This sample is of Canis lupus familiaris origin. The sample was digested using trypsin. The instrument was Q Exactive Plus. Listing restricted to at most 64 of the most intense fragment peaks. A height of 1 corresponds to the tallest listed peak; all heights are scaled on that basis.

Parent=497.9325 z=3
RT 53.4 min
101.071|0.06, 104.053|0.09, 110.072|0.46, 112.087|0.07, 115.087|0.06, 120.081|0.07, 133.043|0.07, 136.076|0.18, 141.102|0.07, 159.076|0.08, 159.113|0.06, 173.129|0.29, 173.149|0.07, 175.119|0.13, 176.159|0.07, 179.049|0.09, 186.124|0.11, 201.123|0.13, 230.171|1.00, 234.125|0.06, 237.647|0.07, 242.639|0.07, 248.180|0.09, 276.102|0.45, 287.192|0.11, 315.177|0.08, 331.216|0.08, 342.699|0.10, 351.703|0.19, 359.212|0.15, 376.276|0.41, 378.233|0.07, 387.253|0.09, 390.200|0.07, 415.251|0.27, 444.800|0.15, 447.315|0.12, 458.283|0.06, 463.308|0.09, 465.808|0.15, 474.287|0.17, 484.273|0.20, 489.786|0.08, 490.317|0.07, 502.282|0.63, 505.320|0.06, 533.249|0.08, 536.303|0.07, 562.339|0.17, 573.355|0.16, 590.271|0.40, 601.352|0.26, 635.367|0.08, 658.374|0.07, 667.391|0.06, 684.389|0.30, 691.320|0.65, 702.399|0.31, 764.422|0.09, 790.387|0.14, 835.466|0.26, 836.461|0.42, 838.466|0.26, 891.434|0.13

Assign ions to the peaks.
y1 179.049; y2 276.102; y4 533.249; y5 590.271; y6 691.320; y7 790.387; y8 891.434; b1 287.192; b2 415.251; b3 502.282; b4 601.352; b5 702.399; b3-H2O 484.273; b5-H2O 684.389; a2 387.253; a3 474.287; a4 573.355; internal-GTR 315.177; Q immonium 101.071; R-NH3 immonium 112.087; C(cam) immonium 133.043; intact tag 230.171

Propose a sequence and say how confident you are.
[TMT6plex]-GQSVTVTGTRPC[Carbamidomethyl] (99%)